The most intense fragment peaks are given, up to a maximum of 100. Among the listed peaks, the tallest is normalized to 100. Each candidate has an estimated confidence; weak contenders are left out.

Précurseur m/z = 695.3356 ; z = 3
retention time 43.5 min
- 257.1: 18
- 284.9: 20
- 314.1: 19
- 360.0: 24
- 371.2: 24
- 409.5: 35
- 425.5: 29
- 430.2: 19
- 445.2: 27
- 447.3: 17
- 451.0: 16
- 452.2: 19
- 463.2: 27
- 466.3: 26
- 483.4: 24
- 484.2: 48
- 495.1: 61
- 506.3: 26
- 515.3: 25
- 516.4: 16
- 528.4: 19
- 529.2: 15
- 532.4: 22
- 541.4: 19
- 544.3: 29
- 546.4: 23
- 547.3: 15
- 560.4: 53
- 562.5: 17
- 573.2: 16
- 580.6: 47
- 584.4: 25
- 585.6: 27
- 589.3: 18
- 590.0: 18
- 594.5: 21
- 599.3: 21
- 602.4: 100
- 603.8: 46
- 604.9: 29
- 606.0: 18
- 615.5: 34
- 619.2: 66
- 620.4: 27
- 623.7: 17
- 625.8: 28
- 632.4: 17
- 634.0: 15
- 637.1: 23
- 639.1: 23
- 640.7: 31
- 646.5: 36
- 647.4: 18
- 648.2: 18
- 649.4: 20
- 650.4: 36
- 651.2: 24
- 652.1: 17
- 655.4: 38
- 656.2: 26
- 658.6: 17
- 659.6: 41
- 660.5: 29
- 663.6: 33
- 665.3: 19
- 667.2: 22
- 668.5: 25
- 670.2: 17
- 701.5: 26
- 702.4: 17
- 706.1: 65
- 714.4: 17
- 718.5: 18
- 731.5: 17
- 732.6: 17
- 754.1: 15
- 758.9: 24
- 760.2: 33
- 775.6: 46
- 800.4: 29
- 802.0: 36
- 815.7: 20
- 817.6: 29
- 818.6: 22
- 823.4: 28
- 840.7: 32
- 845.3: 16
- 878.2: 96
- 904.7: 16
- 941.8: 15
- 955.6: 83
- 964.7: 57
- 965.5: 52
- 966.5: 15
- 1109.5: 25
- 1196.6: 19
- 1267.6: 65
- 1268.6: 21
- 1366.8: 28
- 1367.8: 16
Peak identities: 532.4 (y5), 619.2 (y6), 718.5 (y7), 817.6 (y8), 409.5 (y8²⁺), 560.4 (y12²⁺), 603.8 (y13²⁺), 706.1 (y15²⁺), 257.1 (b4), 314.1 (b5), 371.2 (b6), 731.5 (b9), 878.2 (b10), 483.4 (b11²⁺), 1109.5 (b13), 1196.6 (b14), 1267.6 (b15), 1366.8 (b16), 955.6 (b22²⁺), 515.3 (y5-NH3), 800.4 (y8-NH3), 620.4 (y6 13C), 1268.6 (b15 13C), 1367.8 (b16 13C)
First choice: (fo)-GGGGGGFRGFSSGSAVVSGGSRR
Reliability: probable, 85%
Modifications: formylation on the N-terminus
Formula: C85H134N32O30
Calculated monoisotopic mass: 2082.9944 Da
Precursor mass error: -4.5 ppm
Matched intensity: 30%
Residues whose order the peaks leave open: G1-G4, F7-R8, S12-G13, G19-R22

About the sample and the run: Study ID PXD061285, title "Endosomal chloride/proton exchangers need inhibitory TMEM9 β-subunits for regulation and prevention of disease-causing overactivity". Biological source: Mus musculus. Protease for the digest: trypsin. The peptide ions were fragmented by CID; the mass spectrometer was LTQ Orbitrap Elite. Expect fragment mass errors of up to 0.5 m/z.